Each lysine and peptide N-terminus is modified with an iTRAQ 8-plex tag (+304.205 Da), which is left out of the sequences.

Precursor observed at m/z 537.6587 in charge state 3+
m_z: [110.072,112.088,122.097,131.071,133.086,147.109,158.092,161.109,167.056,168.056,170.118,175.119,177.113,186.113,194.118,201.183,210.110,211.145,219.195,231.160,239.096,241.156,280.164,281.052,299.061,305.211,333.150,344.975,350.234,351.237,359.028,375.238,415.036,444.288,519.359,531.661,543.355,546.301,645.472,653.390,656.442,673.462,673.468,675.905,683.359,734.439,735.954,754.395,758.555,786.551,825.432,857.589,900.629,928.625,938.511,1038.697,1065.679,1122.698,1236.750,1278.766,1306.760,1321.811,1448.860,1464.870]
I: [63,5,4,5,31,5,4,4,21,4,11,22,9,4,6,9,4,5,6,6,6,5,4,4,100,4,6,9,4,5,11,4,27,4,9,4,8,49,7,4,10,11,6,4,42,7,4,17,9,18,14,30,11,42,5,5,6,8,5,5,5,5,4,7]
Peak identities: immonium H = 110.07; immonium R-NH3 = 112.09; y1-NH3 = 158.09; y1 = 175.12; b1++ = 231.16; intact tag = 305.21; y3 = 375.24; p-H2O+++ = 531.66; b2-NH3 = 543.36; y5 = 546.30; a3 = 645.47; b10-H2O++ = 653.39; b3-NH3 = 656.44; b3 = 673.47; y6 = 683.36; y7 = 754.40; a4 = 758.56; b4 = 786.55; y8 = 825.43; b5 = 857.59; a6 = 900.63; b6 = 928.63; y9 = 938.51; b7 = 1065.68; b8 = 1122.70; b9 = 1236.75; b10-NH3 = 1306.76
Leading candidate: RVLIAAHGNSLR, probability 99%
PTMs: only the fixed ones
Theoretical neutral mass: 1609.9683 Da
Precursor mass error: -8.7 ppm
Matched intensity: 52%
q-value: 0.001
Precursor neutral mass: 1609.954 Da
Order not shown by the fragments: V2-L3, S10-L11

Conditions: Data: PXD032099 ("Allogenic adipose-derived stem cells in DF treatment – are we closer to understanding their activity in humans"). This sample is of Homo sapiens origin. Sample details: material: wound scraping; clinical group: neuropathic diabetic foot ulcer. Protein digestion was performed with trypsin. Source instrument: Q Exactive. These are deconvoluted peaks, so an ion of higher charge, the precursor included, can appear at its 1+ m/z.